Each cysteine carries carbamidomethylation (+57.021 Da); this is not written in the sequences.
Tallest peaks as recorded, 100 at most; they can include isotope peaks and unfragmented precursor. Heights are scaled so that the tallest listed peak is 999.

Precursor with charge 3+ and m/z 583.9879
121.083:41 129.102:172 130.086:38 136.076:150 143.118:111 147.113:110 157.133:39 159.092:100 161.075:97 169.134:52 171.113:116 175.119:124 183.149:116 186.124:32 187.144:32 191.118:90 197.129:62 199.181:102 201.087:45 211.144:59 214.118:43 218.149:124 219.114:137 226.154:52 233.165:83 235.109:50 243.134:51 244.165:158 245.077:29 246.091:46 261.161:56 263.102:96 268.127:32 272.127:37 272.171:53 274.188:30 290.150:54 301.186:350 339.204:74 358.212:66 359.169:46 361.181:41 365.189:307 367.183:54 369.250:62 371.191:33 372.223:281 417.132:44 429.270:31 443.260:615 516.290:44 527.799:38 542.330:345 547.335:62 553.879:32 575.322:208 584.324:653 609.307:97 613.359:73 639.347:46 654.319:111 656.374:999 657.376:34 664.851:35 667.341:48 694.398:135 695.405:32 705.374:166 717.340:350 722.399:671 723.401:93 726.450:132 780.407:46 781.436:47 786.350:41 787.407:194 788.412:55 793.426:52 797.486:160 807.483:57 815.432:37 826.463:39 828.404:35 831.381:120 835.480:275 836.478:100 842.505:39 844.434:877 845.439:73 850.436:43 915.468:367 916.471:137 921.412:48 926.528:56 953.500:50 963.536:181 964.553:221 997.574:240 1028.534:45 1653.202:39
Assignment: INHPIFLAGMNVAAGPK
Estimated confidence: 99%
PTMs: none; Chemical formula: C80H128N22O20S; Calculated mass: 1748.9396 Da; Mass error: +1.3 ppm; Intensity explained: 62%; Bonds covered: 13 of 16; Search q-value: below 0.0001; Protein: Nitronate monooxygenase domain-containing protein (SMACR_01661, A0A8S9A171); Organism: Sordaria macrospora; Observed mass: 1748.942 Da; Order not fixed by the main ion series: I1-H3, P4-I5
Annotation: 129.102 (y1-H2O+), 130.086 (y1-NH3+), 143.118 (VA-CO internal), 147.113 (y1+), 171.113 (VA internal), 183.149 (PI-CO internal), 186.124 (NV-CO internal), 211.144 (PI internal), 214.118 (NV internal), 226.154 (y2-H2O+), 233.165 (IF-CO internal), 244.165 (y2+), 246.091 (MN internal), 261.161 (IF internal), 301.186 (y3+), 358.212 (PIF internal), 365.189 (b3+), 372.223 (y4+), 443.260 (y5+), 542.330 (y6+), 547.335 (a5+), 575.322 (b5+), 639.347 (y7-NH3+), 656.374 (y7+), 657.376 (y7+ M+1), 694.398 (a6+), 695.405 (a6+ M+1), 705.374 (b6-NH3+), 722.399 (b6+), 723.401 (b6+ M+1), 787.407 (y8+), 788.412 (y8+ M+1), 793.426 (b16-H2O++), 807.483 (a7+), 835.480 (b7+), 836.478 (b7+ M+1), 844.434 (y9+), 845.439 (y9+ M+1), 915.468 (y10+), 916.471 (y10+ M+1), 963.536 (b9+), 1028.534 (y11+)

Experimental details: The sample was prepared from Sordaria macrospora. Conditions of this sample: strain: R19027 (wild type); genotype: wild type; genome: PRJNA391581; material: mycelium; time: 7 days; medium: BMM liquid medium; method: trypsin digestion, pH 8. Protein digestion was performed with trypsin.